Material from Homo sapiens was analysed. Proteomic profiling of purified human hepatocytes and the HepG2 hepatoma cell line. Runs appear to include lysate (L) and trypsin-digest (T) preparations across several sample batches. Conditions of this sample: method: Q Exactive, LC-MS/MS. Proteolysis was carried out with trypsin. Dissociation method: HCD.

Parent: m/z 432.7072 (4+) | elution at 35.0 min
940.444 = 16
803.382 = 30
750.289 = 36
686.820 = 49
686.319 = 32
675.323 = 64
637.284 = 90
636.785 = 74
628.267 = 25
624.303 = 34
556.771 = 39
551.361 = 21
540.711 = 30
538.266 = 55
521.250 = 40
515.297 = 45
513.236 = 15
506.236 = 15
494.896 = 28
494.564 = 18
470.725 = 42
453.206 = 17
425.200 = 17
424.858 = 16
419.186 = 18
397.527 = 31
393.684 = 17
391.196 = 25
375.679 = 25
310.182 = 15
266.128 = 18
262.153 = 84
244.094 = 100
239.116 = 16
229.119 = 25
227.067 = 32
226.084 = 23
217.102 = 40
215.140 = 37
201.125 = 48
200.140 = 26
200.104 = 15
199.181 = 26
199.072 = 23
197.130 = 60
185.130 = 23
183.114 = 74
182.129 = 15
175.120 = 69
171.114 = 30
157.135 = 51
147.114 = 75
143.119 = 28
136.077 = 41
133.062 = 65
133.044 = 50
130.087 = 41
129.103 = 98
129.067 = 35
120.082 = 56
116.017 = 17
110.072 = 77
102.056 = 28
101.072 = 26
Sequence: LN[Deamidated]QVC[Carbamidomethyl]ATHQHFESR - 98%
PTMs: deamidation on N2 and carbamidomethylation on C5
Precursor error: +8.7 ppm
Matched intensity: 45%
Bond coverage: 12 of 13
Neutral mass: 1726.800 Da
Annotation: 101.07 -> immonium Q | 102.06 -> immonium E | 110.07 -> immonium H | 120.08 -> immonium F | 133.04 -> immonium C(cam) | 175.12 -> y1+ | 201.13 -> a2+ | 229.12 -> b2+ | 262.15 -> y2+ | 375.68 -> y12++++ | 391.20 -> y3+ | 393.68 -> y6-NH3++ | 424.86 -> y10+++ | 470.73 -> y7++ | 521.25 -> y8++ | 538.27 -> y4+ | 556.77 -> y9++ | 628.27 -> y10-NH3++ | 636.79 -> y10++ | 637.28 -> y10++ isotope | 675.32 -> y5+ | 686.32 -> y11++ | 686.82 -> y11++ isotope | 803.38 -> y6+ | 940.44 -> y7+